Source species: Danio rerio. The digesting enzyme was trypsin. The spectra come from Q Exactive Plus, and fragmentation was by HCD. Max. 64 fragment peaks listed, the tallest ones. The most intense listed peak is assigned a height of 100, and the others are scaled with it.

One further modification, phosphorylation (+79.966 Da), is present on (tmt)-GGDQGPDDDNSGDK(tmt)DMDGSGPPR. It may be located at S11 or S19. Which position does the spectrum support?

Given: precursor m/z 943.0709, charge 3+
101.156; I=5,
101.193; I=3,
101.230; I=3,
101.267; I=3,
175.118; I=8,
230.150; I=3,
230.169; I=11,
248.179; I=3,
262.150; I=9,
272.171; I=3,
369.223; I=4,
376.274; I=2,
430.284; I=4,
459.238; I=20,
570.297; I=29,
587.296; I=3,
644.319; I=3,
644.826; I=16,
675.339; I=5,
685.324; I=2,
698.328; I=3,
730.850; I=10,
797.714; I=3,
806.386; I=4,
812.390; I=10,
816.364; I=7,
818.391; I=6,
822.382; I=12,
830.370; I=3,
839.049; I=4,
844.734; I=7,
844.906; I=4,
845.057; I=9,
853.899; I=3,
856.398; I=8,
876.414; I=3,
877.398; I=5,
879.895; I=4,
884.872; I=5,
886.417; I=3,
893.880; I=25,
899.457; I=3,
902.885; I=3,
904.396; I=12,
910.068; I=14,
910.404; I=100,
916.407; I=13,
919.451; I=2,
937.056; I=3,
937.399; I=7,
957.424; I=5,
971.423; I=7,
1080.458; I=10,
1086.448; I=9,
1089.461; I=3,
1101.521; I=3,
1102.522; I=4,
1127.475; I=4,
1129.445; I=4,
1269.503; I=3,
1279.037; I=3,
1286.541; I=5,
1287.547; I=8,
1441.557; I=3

When tested against y6 at 570.297, y10²⁺ at 644.826 and y12²⁺ at 730.850, the placement at S11 holds and the placement at S19 does not. So it is S11: (tmt)-GGDQGPDDDNS(ph)GDK(tmt)DMDGSGPPR.

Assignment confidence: confident, 99%
Labelled peaks: {"175.118": "y1 +R", "272.171": "y2 +P", "369.223": "y3 +P", "570.297": "y6 +GSG", "685.324": "y7 +D", "816.364": "y8 +M", "644.826": "y10²⁺ +K(tmt)D", "730.850": "y12²⁺ +GD", "459.238": "b3 +(tmt)-GGD", "587.296": "b4 +Q", "644.319": "b5 +G", "856.398": "b7 +PD", "971.423": "b8 +D", "1086.448": "b9 +D", "1129.445": "b17²⁺", "822.382": "y14-H3PO4²⁺", "879.895": "y15-H3PO4²⁺", "1269.503": "b11-H3PO4", "1441.557": "b13-H3PO4", "957.424": "b15-H3PO4²⁺", "1080.458": "b17-H3PO4²⁺", "910.404": "parent-H3PO4³⁺", "937.056": "parent-H2O³⁺", "230.169": "cleaved tag"}